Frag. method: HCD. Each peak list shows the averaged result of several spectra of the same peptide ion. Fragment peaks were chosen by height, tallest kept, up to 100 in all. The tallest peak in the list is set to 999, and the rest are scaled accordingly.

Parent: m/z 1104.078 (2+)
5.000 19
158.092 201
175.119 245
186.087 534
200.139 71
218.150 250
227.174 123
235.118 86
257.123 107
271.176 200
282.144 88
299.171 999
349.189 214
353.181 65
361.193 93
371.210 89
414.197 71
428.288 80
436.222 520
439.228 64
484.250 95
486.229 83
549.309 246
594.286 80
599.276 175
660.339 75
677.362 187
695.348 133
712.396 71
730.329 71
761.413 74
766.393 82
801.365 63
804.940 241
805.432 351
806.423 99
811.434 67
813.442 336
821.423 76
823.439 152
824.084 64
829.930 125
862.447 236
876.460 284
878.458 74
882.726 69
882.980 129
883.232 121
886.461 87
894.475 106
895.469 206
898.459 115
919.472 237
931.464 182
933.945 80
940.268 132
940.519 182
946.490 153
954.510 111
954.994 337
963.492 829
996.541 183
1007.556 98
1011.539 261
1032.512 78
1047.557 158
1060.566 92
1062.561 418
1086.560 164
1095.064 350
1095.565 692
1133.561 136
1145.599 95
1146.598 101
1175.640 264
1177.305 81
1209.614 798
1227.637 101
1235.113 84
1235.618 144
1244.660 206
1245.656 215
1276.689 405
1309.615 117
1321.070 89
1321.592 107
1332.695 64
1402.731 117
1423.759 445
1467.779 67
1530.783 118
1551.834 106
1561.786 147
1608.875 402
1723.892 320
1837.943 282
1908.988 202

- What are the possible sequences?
  NALANN[Deamidated]GKFTLVSAQQLSMAK (confident, 99%)

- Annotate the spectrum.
  y2+ = 218.150, y3+ = 349.189, y4+ = 436.222, y5+ = 549.309, y6+ = 677.362, y7+ = 805.432, y8+ = 876.460, y9+ = 963.492, y10+ = 1062.561, y11+ = 1175.640, y12+ = 1276.689, y13+ = 1423.759, y15+ = 1608.875, y15++ = 804.940, y16+ = 1723.892, y16++ = 862.447, y17+ = 1837.943, y17++ = 919.472, y18+ = 1908.988, y18++ = 954.994, y19++ = 1011.539, b2+ = 186.087, b3+ = 299.171, b5+ = 484.250, b6+ = 599.276, b9+ = 931.464, b10+ = 1032.512, b11+ = 1145.599, b12+ = 1244.660, b14+ = 1402.731, b15+ = 1530.783, b16++ = 829.930, b17++ = 886.461, y2-H2O+ = 200.139, y6-NH3+ = 660.339, b3-NH3+ = 282.144, b4-NH3+ = 353.181, b8-H2O+ = 766.393, b12-NH3+ = 1227.637, b16-NH3++ = 821.423, a2+ = 158.092, a3+ = 271.176, parent-H2O++ = 1095.064, parent-NH3++ = 1095.565, int(QQ) = 257.123, int(LANN[Deamidated]) = 414.197, y7+ 13C = 806.423, b11+ 13C = 1146.598, b12+ 13C = 1245.656

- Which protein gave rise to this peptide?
  Penicillin-binding protein activator LpoB (lpoB, P0AB38), residues 127 to 147.